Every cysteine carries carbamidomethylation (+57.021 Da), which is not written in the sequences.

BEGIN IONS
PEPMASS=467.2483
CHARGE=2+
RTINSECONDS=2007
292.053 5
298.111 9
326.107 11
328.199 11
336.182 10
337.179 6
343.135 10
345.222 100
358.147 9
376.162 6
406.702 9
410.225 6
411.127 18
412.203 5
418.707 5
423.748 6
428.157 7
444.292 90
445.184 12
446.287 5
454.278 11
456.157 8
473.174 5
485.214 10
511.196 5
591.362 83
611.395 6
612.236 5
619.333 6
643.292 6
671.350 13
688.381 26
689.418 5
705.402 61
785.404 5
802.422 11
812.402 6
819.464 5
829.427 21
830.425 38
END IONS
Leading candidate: NNNFVGLR
Reliability: 99%
Alternatives: none in contention
Mods: none; Chemical formula: C40H64N14O12; Precursor error: -0.8 ppm; Explained intensity: 62%; Cleavages seen: 5 of 7; Observed mass: 932.482 Da; Peptide ends: one end was not made by the enzyme; Order taken from the database: G6-R8
Peak labels: b3-17 (326.11), y3-17 (328.20), b3 (343.14), y3 (345.22), int NNF (376.16), y7(2+) (410.23), y4 (444.29), b4-17 (473.17), y5 (591.36), y6-17 (688.38), y6 (705.40), y7-17 (802.42)

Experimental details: Organism(s): Flavobacterium johnsoniae. Outer membrane or OMV proteins digested by FASP with trypsin; nanoLC (C18 Aurora 25 cm, 60 min gradient) on timsTOF Pro with DDA-PASEF. Experimental condition: medium: CYE medium. The peptides come from proteins digested with trypsin. The measurements were made on timsTOF Pro.